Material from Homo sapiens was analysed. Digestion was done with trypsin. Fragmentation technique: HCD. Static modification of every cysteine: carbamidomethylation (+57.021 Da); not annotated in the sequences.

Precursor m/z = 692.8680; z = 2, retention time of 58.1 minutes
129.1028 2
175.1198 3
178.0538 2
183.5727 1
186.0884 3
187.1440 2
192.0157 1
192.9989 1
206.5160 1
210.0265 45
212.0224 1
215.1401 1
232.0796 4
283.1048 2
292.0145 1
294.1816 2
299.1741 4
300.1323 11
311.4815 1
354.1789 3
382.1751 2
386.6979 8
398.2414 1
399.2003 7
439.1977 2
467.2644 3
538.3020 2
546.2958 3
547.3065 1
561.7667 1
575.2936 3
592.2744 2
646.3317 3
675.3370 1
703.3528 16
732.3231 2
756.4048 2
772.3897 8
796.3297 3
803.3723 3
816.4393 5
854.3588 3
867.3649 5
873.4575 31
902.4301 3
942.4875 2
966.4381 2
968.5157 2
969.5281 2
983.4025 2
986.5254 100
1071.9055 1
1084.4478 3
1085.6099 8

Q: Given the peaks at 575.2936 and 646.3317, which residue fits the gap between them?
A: It works out to 71.0381, which fits alanine (A) (residue mass 71.0371).

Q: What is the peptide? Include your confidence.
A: NGQVIGIGAGQQSR 99%

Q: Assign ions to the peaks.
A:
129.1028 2 ?
175.1198 3 y1+
178.0538 2 ?
183.5727 1 ?
186.0884 3 int(GQ)
187.1440 2 ?
192.0157 1 ?
192.9989 1 ?
206.5160 1 ?
210.0265 45 ?
212.0224 1 ?
215.1401 1 ?
232.0796 4 ?
283.1048 2 b3-NH3+
292.0145 1 ?
294.1816 2 ?
299.1741 4 int(GIGA)
300.1323 11 b3+
311.4815 1 ?
354.1789 3 ?
382.1751 2 b4-NH3+
386.6979 8 ?
398.2414 1 int(GQVI)
399.2003 7 b4+
439.1977 2 ?
467.2644 3 ?
538.3020 2 ?
546.2958 3 ?
547.3065 1 ?
561.7667 1 ?
575.2936 3 y5+
592.2744 2 ?
646.3317 3 y6+
675.3370 1 ?
703.3528 16 y7+
732.3231 2 ?
756.4048 2 ?
772.3897 8 ?
796.3297 3 ?
803.3723 3 ?
816.4393 5 y8+
854.3588 3 ?
867.3649 5 ?
873.4575 31 y9+
902.4301 3 ?
942.4875 2 ?
966.4381 2 ?
968.5157 2 ?
969.5281 2 ?
983.4025 2 ?
986.5254 100 ?
1071.9055 1 ?
1084.4478 3 ?
1085.6099 8 y11+

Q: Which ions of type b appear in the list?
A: b3 and b4.

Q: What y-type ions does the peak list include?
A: y1, y5, y6, y7, y8, y9 and y11.

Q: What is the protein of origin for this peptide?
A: Bifunctional purine biosynthesis protein ATIC (ATIC, P31939), residues 438 to 451.

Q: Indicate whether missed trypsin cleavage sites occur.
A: No missed cleavages.